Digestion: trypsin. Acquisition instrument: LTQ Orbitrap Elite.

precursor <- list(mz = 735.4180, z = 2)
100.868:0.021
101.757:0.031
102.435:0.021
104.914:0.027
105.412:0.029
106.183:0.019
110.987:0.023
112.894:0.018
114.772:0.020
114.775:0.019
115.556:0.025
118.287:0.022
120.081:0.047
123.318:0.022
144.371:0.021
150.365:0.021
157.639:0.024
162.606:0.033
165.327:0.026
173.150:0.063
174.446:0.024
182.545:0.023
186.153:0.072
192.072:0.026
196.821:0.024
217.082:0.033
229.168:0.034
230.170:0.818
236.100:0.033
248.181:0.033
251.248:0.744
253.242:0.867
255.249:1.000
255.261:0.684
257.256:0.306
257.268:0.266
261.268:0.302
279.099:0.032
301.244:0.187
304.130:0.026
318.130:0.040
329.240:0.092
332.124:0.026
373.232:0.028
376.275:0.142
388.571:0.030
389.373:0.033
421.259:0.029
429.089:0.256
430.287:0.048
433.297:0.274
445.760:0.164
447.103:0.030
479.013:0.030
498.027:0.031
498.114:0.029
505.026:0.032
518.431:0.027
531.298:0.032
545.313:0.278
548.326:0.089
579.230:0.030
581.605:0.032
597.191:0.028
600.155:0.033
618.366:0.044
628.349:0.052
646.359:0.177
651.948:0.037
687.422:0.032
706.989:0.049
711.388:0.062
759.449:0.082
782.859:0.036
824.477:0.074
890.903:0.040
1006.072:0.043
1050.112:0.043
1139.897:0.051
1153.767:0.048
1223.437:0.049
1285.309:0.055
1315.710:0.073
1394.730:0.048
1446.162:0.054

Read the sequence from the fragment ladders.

From precursor m/z 735.4180 and charge 2+, the neutral mass comes to 1468.821 Da.

y fragments, read from the C-terminus, starting with one water and one proton (19.018):
y1 376.275: +357.257 = K(+229.16)
y2 433.297: +57.022 = G
y3 548.326: +115.029 = D
y4 711.388: +163.062 = Y
y5 824.477: +113.089 = L/I
How far from the last y ion to MH+? 645.35 = a gap that this step does not resolve

Beginning at a proton (1.007), read the b ions from the N-terminus:
b1 329.240: +328.233 = V with the terminal +229.16
b2 430.287: +101.047 = T
b3 545.313: +115.026 = D
b4 646.359: +101.046 = T
b5 759.449: +113.090 = L/I

The peptide assignment is [+229.1629]-VTDTLYDGK[+229.1629], for which the calculated mass is 1468.818 Da. The steps do not tell L from I, so the letters chosen there are not shown by the ladders.

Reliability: near certain
Matched peaks: 230.170 cleaved tag; 545.313 b3; 433.297 y2; 301.244 a1; 646.359 b4; 376.275 y1; 329.240 b1; 548.326 y3; 759.449 b5; 824.477 y5; 711.388 y4; 628.349 b4-H2O; 430.287 b2; 618.366 a4; 531.298 y3-NH3